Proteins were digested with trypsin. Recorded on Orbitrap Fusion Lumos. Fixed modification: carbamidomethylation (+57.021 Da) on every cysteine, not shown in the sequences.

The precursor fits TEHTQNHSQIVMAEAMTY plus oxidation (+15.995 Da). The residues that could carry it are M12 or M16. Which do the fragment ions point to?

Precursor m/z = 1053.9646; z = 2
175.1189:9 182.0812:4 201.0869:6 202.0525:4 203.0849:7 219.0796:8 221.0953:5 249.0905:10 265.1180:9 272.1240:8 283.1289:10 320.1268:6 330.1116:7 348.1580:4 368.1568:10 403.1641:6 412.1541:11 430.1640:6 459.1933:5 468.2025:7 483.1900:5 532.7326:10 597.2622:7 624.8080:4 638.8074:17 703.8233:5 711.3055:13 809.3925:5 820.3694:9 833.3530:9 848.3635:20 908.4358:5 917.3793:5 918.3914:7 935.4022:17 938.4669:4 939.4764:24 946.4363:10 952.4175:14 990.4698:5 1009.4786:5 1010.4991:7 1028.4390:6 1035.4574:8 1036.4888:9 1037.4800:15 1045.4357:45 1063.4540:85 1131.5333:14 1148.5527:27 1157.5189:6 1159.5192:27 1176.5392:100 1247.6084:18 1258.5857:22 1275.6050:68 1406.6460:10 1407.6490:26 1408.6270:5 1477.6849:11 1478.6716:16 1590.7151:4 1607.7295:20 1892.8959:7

The modified residue is M16: TEHTQNHSQIVMAEAM[+15.9949]TY. Ion(s) y3 at 430.1640, b12 at 1406.6460 and b13 at 1477.6849: match for M16, no match for M12.

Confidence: near certain, 99%
Fragment annotation: [(182.0812, "y1"), (201.0869, "internal-AE"), (203.0849, "internal-MA"), (219.0796, "internal-AM[+15.9949]"), (221.0953, "internal-M[+15.9949]T-28"), (249.0905, "internal-M[+15.9949]T"), (265.1180, "y2-18"), (272.1240, "internal-AEA"), (283.1289, "y2"), (320.1268, "internal-AM[+15.9949]T"), (368.1568, "b3"), (403.1641, "internal-MAEA"), (412.1541, "y3-18"), (430.1640, "y3"), (483.1900, "y4-18"), (597.2622, "b5"), (703.8233, "b12^2"), (711.3055, "b6"), (820.3694, "a7"), (848.3635, "b7"), (917.3793, "b8-18"), (935.4022, "b8"), (1035.4574, "a9"), (1063.4540, "b9"), (1159.5192, "b10-17"), (1176.5392, "b10"), (1247.6084, "a11"), (1258.5857, "b11-17"), (1275.6050, "b11"), (1406.6460, "b12"), (1477.6849, "b13")]